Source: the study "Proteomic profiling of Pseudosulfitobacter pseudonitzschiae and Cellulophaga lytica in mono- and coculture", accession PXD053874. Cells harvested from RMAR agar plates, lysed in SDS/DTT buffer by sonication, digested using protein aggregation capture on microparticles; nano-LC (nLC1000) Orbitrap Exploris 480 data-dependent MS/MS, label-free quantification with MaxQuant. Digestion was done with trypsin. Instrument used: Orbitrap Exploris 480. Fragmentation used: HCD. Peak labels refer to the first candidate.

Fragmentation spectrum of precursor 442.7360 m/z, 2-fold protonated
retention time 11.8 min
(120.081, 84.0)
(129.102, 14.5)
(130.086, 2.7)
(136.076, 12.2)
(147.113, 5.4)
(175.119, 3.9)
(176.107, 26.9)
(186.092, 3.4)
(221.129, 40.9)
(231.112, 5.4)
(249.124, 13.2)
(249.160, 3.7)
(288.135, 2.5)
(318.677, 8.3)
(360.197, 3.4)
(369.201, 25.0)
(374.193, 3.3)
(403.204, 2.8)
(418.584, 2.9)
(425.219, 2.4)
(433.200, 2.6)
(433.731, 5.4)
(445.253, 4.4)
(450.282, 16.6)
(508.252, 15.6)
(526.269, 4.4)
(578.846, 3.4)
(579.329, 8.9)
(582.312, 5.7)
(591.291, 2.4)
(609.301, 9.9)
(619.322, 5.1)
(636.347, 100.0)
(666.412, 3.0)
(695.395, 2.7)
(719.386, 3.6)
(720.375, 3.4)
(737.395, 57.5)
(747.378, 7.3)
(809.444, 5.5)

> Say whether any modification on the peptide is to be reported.
No, none.

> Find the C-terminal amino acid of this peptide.
Lysine, written K.

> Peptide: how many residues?
Residues: 7.

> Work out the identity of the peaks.
147.113: y1 +K
450.282: y3 +FR
579.329: y4 +E
636.347: y5 +G
318.677: y5^2
737.395: y6 +T
369.201: y6^2
249.124: b2 +FT
129.102: y1-H2O
130.086: y1-NH3
619.322: y5-NH3
719.386: y6-H2O
720.375: y6-NH3
360.197: y6-H2O^2
231.112: b2-H2O
288.135: b3-H2O
221.129: a2
433.731: parent-H2O^2
120.081: imm. F

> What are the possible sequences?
{"FTGEFRK": "very high, 99%"}
Likely interfering peptide: LYNQNLHNGVR/3 at m/z 443.23, with y1 175.119, y4 445.253, y5 582.312, y6 695.395, y7 809.444